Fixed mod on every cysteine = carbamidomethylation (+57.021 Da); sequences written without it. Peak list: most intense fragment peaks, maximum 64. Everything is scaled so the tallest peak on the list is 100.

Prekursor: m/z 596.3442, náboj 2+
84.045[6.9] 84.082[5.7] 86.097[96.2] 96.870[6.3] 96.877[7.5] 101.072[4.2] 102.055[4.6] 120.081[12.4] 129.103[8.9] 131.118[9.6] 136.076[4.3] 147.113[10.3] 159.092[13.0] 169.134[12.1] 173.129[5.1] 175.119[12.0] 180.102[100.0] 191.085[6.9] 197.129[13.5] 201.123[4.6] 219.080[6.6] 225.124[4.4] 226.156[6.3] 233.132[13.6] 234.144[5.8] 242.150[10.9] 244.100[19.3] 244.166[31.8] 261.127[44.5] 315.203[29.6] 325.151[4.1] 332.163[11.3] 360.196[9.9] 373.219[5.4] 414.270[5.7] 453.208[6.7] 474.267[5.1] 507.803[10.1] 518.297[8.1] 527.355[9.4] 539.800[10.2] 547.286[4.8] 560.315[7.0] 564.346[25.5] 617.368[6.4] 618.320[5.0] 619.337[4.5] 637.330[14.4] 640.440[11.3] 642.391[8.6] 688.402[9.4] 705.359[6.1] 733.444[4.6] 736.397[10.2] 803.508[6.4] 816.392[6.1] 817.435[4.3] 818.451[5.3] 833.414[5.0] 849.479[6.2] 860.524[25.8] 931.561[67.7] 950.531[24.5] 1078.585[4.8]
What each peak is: 84.082: immonium K-NH3, 86.097: immonium L/I, 129.103: y1-H2O+, 136.076: immonium Y, 147.113: y1+, 191.085: int(M(ox)A-CO), 197.129: b2-CH4SO+, 219.080: int(M(ox)A), 226.156: y2-H2O+, 233.132: a2+, 244.166: y2+, 261.127: b2+, 315.203: y3+, 332.163: b3+, 414.270: y4+, 507.803: y10-CH4SO++, 527.355: y5+, 539.800: y10++, 564.346: parent-CH4SO++, 640.440: y6+, 803.508: y7+, 860.524: y8+, 931.561: y9+
Top candidate: LM(ox)AGYILVAPK
ID confidence: near certain
Modifications: oxidation on M2 | Formula: C56H94N12O14S | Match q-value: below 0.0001

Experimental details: The sample: organism: Synechococcus; treatment: cyanophage infection. Digestion was done with trypsin. The measurements used Q Exactive as the mass spectrometer and HCD for fragmentation.